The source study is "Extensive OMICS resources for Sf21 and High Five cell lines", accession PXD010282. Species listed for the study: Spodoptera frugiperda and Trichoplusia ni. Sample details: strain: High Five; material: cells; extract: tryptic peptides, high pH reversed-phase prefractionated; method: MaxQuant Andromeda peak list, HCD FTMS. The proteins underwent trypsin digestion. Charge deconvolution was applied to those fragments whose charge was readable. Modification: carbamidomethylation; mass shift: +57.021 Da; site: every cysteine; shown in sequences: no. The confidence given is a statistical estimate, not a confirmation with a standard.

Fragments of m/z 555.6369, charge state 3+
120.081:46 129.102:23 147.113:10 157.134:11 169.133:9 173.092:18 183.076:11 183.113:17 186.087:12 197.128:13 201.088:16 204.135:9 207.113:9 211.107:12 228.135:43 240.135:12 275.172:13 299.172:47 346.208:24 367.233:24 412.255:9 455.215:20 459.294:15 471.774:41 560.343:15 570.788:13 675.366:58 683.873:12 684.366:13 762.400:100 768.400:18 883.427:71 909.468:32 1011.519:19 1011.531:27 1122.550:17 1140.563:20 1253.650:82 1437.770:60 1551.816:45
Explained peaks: y1 +K = 147.113, y2 +G = 204.135, y3 +A = 275.172, y4 +A = 346.208, y5 +I = 459.294, y8 +DGH = 768.400, y9 +N[+0.9840] = 883.427, y10 +K = 1011.519, y11 +E = 1140.563, y11(2+) = 570.788, y12 +I = 1253.650, y13(2+) +I = 683.873, y14 +A = 1437.770, y15 +N = 1551.816, b2 +LN = 228.135, b3 +A = 299.172, b4 +I = 412.255, y1-H2O = 129.102, y11-H2O = 1122.550, b2-NH3 = 211.107, internal NA = 186.087
Suggested sequence: LNAIIEKN[+0.9840]DGHIAAGK 99%
Chemical formula: C72H121N21O24; Calculated monoisotopic mass: 1663.8893 Da; Error: -0.3 ppm; Matched intensity: 54%; Backbone bonds with an ion: 13 of 15; Source protein: glutathione transferase (LOC113497263, A0A7E5VWQ0); Residues: 134-149; Taxon: Trichoplusia ni; Observed mass: 1663.889 Da; Order not fixed by the main ion series: D9-H11